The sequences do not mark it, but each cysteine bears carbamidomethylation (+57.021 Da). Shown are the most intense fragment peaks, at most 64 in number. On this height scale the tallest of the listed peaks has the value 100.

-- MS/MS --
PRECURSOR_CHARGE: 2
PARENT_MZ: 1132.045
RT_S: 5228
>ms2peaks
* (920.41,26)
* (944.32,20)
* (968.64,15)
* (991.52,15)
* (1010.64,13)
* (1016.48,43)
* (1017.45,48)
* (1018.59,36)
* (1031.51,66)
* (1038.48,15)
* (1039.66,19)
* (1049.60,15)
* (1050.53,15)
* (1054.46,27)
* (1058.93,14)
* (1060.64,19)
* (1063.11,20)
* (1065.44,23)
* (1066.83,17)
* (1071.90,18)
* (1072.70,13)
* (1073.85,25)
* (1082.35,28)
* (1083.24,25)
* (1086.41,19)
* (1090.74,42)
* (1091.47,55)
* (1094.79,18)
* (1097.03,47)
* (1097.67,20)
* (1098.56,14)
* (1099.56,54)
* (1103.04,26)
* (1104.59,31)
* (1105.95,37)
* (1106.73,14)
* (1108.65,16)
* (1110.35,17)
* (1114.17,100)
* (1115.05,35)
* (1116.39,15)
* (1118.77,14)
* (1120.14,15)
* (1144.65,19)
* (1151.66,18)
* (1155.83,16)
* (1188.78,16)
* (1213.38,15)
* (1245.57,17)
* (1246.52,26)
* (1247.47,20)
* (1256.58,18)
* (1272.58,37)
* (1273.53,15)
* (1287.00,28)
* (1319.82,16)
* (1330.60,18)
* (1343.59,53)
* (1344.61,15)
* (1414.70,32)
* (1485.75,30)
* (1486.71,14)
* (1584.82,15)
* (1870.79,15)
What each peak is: 944.32 = y7+; 1031.51 = y8+; 1144.65 = y9+; 1272.58 = y10+; 1343.59 = y11+; 1414.70 = y12+; 1485.75 = y13+; 1584.82 = y14+; 1050.53 = y19++; 920.41 = b9+; 991.52 = b10+; 1273.53 = y10+ M+1; 1344.61 = y11+ M+1; 1486.71 = y13+ M+1
Best candidate: YTDDALVAAAQLSYQYISDR
P(correct): 0.90
Competing matches: nothing close
Theoretical neutral mass: 2262.0804 Da; Matched intensity: 23%; Bond coverage: 9 of 19

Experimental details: Proteolysis was carried out with trypsin. The experiment used CID for fragmentation. Low-resolution MS/MS; allow 0.5 m/z on fragment masses.